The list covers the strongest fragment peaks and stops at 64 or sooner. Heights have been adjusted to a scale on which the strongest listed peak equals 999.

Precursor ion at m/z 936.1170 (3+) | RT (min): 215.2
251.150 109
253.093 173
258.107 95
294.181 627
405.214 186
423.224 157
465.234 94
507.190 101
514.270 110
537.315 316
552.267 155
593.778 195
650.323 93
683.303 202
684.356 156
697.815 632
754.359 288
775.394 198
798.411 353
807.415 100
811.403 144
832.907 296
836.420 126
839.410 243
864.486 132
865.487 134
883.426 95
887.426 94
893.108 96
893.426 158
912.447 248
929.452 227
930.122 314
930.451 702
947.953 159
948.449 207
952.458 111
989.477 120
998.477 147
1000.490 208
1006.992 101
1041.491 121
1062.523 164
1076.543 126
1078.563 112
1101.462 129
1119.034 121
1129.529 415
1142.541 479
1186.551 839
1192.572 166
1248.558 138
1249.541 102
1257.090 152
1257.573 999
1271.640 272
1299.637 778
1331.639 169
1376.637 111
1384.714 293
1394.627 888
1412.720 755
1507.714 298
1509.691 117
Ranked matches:
#1 ERVEAVNMAEGIIHDTETKMEEFK (confidence 95%)
Modifications: none | Calculated mass: 2805.3313 Da | Precursor error: -0.8 ppm | Backbone bonds with an ion: 17 of 23
Fragment annotation:
251.150 109 internal-IH
253.093 173 internal-HD
258.107 95 internal-AEG
294.181 627 y2
405.214 186 y3-H2O
423.224 157 y3
465.234 94 b8²⁺
507.190 101 n/a
514.270 110 n/a
537.315 316 n/a
552.267 155 y4
593.778 195 b11²⁺
650.323 93 b12²⁺
683.303 202 y5
684.356 156 n/a
697.815 632 y11²⁺
754.359 288 y12²⁺
775.394 198 b14²⁺
798.411 353 b7
807.415 100 n/a
811.403 144 y6
832.907 296 b15²⁺
836.420 126 n/a
839.410 243 y14²⁺
864.486 132 n/a
865.487 134 n/a
883.426 95 b16²⁺
887.426 94 n/a
893.108 96 y23³⁺
893.426 158 n/a
912.447 248 y7
929.452 227 b8
930.122 314 parent-H2O³⁺
930.451 702 parent-NH3³⁺
947.953 159 b17²⁺
948.449 207 b17²⁺ 13C
952.458 111 n/a
989.477 120 b18-H2O²⁺
998.477 147 b18²⁺
1000.490 208 b9
1006.992 101 n/a
1041.491 121 y8
1062.523 164 b19²⁺
1076.543 126 n/a
1078.563 112 n/a
1101.462 129 n/a
1119.034 121 b20-H2O²⁺
1129.529 415 b10
1142.541 479 y9
1186.551 839 b11
1192.572 166 b21²⁺
1248.558 138 n/a
1249.541 102 n/a
1257.090 152 b22²⁺
1257.573 999 y10
1271.640 272 a12
1299.637 778 b12
1331.639 169 n/a
1376.637 111 n/a
1384.714 293 n/a
1394.627 888 y11
1412.720 755 b13
1507.714 298 y12
1509.691 117 n/a

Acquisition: The sample was prepared from Homo sapiens. Conditions of this sample: material: high-grade serous ovarian tumour tissue; clinical group: high-grade serous ovarian cancer. Digestion: trypsin. Fragmentation used: HCD.